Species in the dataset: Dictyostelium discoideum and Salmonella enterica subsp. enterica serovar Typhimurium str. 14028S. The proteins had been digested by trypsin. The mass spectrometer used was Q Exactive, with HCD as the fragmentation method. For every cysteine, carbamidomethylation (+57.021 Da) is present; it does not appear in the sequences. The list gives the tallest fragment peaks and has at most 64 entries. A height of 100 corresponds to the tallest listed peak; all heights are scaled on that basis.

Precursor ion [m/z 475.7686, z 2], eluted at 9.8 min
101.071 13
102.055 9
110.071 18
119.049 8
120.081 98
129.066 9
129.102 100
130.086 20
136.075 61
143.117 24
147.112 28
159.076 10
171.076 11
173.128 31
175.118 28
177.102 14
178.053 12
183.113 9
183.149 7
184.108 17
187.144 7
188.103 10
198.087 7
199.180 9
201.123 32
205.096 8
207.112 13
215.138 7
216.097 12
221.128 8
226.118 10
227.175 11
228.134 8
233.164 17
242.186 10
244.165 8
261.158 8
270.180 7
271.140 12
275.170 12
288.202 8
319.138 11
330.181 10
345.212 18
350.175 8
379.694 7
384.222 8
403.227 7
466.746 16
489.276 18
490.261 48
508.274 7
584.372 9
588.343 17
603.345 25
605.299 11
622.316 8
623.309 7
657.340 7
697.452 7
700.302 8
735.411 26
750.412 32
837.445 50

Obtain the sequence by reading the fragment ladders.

Converting the precursor at m/z 475.7686 (2+) to neutral mass gives 949.523 Da.

Take water plus a proton (19.018) as the start and read the y series from the C-terminus:
y1 147.112: +128.094 = K
y(n) 275.170: +128.058 = a gap that may be Q, or A + G (this step gives no order)
y(n) 403.227: +128.057 = Q
y(n) 490.261: +87.034 = S
y(n) 603.345: +113.084 = L/I
y(n) 750.412: +147.067 = F
y(n) 837.445: +87.033 = S
Delta mass, final y ion to intact peptide (MH+): 113.08 = L/I

Partial sequence: LSFLSQ<128.058>K. L is written for L/I.

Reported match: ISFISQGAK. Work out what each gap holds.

The gap of 128.058 is GA, calculated 128.059.
Calculated mass 949.523 Da; observed 949.523 Da.

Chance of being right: 99%
Annotated peaks:
101.071	imm(Q)
120.081	imm(F)
129.102	y1-18
130.086	y1-17
147.112	y1
173.128	a2
183.113	b2-18
201.123	b2
275.170	y3
330.181	b3-18
403.227	y4
490.261	y5
603.345	y6
750.412	y7
837.445	y8